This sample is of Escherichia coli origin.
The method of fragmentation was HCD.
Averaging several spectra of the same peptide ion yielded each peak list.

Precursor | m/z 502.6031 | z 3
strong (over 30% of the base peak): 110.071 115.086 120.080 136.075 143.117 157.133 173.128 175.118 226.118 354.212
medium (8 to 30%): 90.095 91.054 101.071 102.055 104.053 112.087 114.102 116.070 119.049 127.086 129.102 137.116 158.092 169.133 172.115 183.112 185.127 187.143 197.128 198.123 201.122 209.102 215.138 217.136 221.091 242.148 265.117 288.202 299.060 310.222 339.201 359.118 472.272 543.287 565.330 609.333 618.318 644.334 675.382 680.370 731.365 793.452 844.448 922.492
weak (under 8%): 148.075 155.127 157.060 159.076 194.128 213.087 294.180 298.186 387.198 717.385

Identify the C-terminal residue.
Residue: arginine (R).

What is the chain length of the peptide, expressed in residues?
14 residues in total.

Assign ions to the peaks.
472.272 -> y4 | 609.333 -> y5 +H | 680.370 -> y6 +A | 793.452 -> y7 +L | 922.492 -> y8 +E | 185.127 -> b2 +AL | 242.148 -> b3 +G | 157.133 -> a2 | 102.055 -> E immonium | 110.071 -> H immonium

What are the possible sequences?
ALGLNDELAHSSIR[Label:13C(6)15N(4)]
Assignment confidence: 99%